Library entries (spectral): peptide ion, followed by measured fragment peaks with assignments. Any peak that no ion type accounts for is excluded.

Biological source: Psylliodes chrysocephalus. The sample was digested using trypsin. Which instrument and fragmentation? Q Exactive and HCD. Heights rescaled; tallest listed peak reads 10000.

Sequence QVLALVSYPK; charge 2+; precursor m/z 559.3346
84.045=506 [immonium Q-NH3]
84.081=868 [immonium K-NH3]
86.097=10000 [immonium L/I]
101.071=821 [a1]
129.102=1244 [y1-H2O]
130.086=217 [y1-NH3]
136.076=1301 [immonium Y]
147.113=1395 [y1]
157.134=1390 [int LA-CO]
185.129=1562 [int LA]
185.164=476 [int VL-CO]
200.139=8208 [a2]
210.124=3020 [b2-H2O]
211.108=735 [b2-NH3]
213.159=403 [int VL]
226.155=1400 [y2-H2O]
228.135=3213 [b2]
244.165=9731 [y2]
298.211=572 [int LAL]
323.208=1022 [b3-H2O]
324.191=4355 [b3-NH3]
341.219=853 [b3]
371.229=228 [int ALVS]
394.246=887 [b4-H2O]
395.228=3057 [b4-NH3]
407.228=1464 [y3]
494.261=2869 [y4]
507.327=809 [b5-H2O]
508.314=673 [b5-NH3]
550.329=6533 [precursor-H2O++]
593.330=3262 [y5]
606.394=597 [b6-H2O]
693.428=737 [b7-H2O]
706.414=3750 [y6]
777.450=3579 [y7]
890.534=4653 [y8]
989.599=391 [y9]
Est. probability: 99%

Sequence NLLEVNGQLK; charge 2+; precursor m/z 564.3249
84.045=794 [immonium E-H2O]
84.081=396 [immonium K-NH3]
86.097=6841 [immonium L/I]
101.071=441 [immonium Q]
102.055=395 [immonium E]
129.102=863 [y1-H2O]
147.113=1000 [y1]
199.180=1550 [int LL-CO]
200.139=10000 [a2]
215.139=644 [int LE-CO]
227.175=728 [int LL]
228.134=4209 [b2]
243.134=800 [int LE]
260.195=397 [y2]
341.218=1995 [b3]
445.276=696 [y4]
559.319=1334 [y5]
658.388=2079 [y6]
769.427=465 [y7-H2O]
787.431=3601 [y7]
900.515=4434 [y8]
Est. probability: 99%

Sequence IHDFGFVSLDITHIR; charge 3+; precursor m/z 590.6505
173.128=2766 [int SL-CO]
175.119=3379 [y1]
187.108=2493 [int VS]
201.123=2773 [int SL]
215.138=967 [int IT]
223.155=1604 [a2]
229.118=1083 [int LD]
235.106=1447 [int DF-CO]
251.150=5210 [b2]
253.093=1523 [int HD]
263.102=1035 [int DF]
288.203=1926 [y2]
316.150=1515 [int SLD]
320.124=2434 [int DFG]
366.177=2225 [b3]
377.714=1558 [y6++]
425.262=2343 [y3]
434.257=1113 [y7++]
477.771=1672 [y8++]
526.310=7310 [y4]
552.952=1106 [y14+++]
570.263=2129 [b5]
639.393=4790 [y5]
689.342=1333 [a6]
717.334=5591 [b6]
754.420=10000 [y6]
816.402=2593 [b7]
867.505=2905 [y7]
1053.600=1519 [y9]
Est. probability: 99%

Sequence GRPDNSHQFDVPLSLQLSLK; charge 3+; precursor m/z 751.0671
183.150=549 [int PL-CO]
197.102=404 [b2-NH3]
211.143=323 [int PL]
260.195=404 [y2]
298.174=308 [int PLS]
347.228=497 [y3]
382.675=1018 [b7++]
426.209=482 [b4]
446.704=4897 [b8++]
460.308=332 [y4]
499.815=1509 [y9++]
520.239=1448 [b9++]
569.239=627 [b10-NH3++]
577.752=10000 [b10++]
588.366=310 [y5]
618.774=387 [b11-NH3++]
627.286=3845 [b6]
675.813=526 [b12++]
732.357=491 [b13++]
745.391=952 [precursor-NH3+++]
764.342=1823 [b7]
766.866=522 [b14-H2O++]
775.865=328 [b14++]
788.490=1060 [y7]
896.444=474 [b16++]
901.580=539 [y8]
987.496=418 [b18-H2O++]
998.626=5762 [y9]
1097.689=784 [y10]
1154.500=867 [b10]
1212.720=798 [y11]
1253.573=1095 [b11]
1359.793=850 [y12]
Est. probability: 99%

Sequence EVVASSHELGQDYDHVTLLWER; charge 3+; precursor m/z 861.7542
201.123=5401 [a2]
211.108=1230 [b2-H2O]
229.118=6268 [b2]
304.161=748 [y2]
310.176=2301 [b3-H2O]
328.186=2639 [b3]
399.223=885 [b4]
490.240=2112 [y3]
527.295=2788 [y8++]
603.326=1866 [y4]
666.341=1679 [y10++]
716.408=1712 [y5]
752.695=3264 [y19+++]
785.717=5575 [y20+++]
816.393=2768 [y13++]
817.457=10000 [y6]
825.362=1059 [b15-H2O++]
834.370=2803 [b15++]
839.399=1009 [b8]
855.755=7900 [precursor-H2O+++]
872.937=2110 [y14++]
883.905=1276 [b16++]
916.529=4187 [y7]
925.413=1051 [b17-H2O++]
928.450=935 [y15-H2O++]
937.459=2652 [y15++]
952.474=1110 [b9]
1005.988=3612 [y16++]
1049.506=2779 [y17++]
1053.585=2465 [y8]
1084.506=781 [y18-NH3++]
1093.022=4472 [y18++]
1128.543=5130 [y19++]
1168.613=946 [y9]
1178.079=3256 [y20++]
1252.568=1110 [b12]
1331.675=896 [y10]
1530.676=1920 [b14]
1631.789=1120 [y13]
1744.865=719 [y14]
Est. probability: 99%

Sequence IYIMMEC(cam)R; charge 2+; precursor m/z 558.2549
86.097=10000 [immonium L/I]
136.076=4941 [immonium Y]
175.118=1466 [y1]
249.160=6016 [a2]
277.154=4365 [b2]
335.149=863 [y2]
464.195=526 [y3]
595.230=1575 [y4]
726.270=2759 [y5]
839.357=4055 [y6]
1002.412=1047 [y7]
Est. probability: 99%